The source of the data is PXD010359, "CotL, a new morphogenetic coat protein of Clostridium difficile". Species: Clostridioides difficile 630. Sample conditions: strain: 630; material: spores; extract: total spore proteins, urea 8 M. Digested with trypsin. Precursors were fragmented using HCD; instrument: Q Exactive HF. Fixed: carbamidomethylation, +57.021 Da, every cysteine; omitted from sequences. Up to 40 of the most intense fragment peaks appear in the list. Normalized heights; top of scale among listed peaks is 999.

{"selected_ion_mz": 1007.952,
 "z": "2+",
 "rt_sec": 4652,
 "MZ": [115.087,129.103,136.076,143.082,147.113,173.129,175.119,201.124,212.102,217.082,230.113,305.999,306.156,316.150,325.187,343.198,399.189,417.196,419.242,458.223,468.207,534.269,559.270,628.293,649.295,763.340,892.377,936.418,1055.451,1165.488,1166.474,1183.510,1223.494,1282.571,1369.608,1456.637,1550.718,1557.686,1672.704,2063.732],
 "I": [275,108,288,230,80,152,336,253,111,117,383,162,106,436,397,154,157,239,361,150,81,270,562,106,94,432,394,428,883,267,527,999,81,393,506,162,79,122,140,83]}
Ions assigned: y1 +R = 175.119, y2 +M = 306.156, y3 +L = 419.242, y4 +D = 534.269, y5 +D = 649.295, y6 +N = 763.340, y7 +E = 892.377, y8 +Y = 1055.451, y9 +Q = 1183.510, y10 +V = 1282.571, y11 +S = 1369.608, y12 +S = 1456.637, y13 +T = 1557.686, y14 +D = 1672.704, b1 +(+43.01)-V = 143.082, b2 +S = 230.113, b3 +I = 343.198, b4 +D = 458.223, b5 +T = 559.270, y9-H2O = 1165.488, y9-NH3 = 1166.474, b2-H2O = 212.102, b3-H2O = 325.187, b6-H2O = 628.293, a1 = 115.087, internal-SI-CO = 173.129, internal-SI = 201.124, internal-DT = 217.082, internal-SID = 316.150, internal-SIDT = 417.196, Imm-Y = 136.076
Candidate: (+43.01)-VSIDTSSVQYENDDLMR (confidence 0.85)
Chemical formula: C82H131N23O34S; Bonds covered: 16 of 16; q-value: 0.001; Organism: Clostridioides difficile; Neutral mass: 2013.889 Da; Order taken from the database: none